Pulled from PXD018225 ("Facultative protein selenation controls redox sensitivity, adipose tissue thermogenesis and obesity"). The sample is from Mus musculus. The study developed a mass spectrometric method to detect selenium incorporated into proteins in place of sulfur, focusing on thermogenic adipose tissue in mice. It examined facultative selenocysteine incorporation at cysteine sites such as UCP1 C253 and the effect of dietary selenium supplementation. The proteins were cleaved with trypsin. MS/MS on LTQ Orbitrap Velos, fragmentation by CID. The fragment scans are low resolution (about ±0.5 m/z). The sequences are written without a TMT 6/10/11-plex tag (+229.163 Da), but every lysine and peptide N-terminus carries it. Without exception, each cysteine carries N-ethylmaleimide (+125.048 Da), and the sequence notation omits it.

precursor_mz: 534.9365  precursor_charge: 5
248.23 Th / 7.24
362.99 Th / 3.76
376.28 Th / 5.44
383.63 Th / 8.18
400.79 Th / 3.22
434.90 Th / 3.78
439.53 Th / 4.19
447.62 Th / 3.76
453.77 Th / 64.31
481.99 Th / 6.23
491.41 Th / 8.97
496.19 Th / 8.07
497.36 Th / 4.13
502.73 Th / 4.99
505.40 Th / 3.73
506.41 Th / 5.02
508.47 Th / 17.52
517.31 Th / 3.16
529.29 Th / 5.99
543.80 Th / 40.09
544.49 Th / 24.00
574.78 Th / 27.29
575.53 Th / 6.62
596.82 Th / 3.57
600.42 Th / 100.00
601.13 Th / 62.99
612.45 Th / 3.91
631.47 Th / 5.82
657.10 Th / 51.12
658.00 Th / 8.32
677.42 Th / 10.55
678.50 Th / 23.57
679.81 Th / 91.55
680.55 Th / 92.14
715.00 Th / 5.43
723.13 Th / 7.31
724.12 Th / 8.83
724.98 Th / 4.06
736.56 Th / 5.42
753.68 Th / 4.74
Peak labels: [(376.28, "y(1)"), (505.40, "y(2)"), (574.78, "y(7)(2+)"), (631.47, "y(8)(2+)"), (679.81, "y(9)(2+)"), (453.77, "y(9)(3+)"), (736.56, "y(10)(2+)"), (491.41, "y(10)(3+)"), (508.47, "b(5)(2+)"), (543.80, "b(6)(2+)"), (600.42, "b(7)(2+)"), (657.10, "b(8)(2+)"), (677.42, "b(14)(3+)")]
Matches:
- KLPAFALIPIHQLQHEK [99%]
Chemical formula: C118[13C]12H211N28[15N]3O28 | Calculated mass: 2669.6353 Da | Bonds covered: 9 of 16 | From protein: E3 ubiquitin-protein ligase ZNF598 (Znf598, Q80YR4) | Taxon: Mus musculus | Neutral mass: 2669.646 Da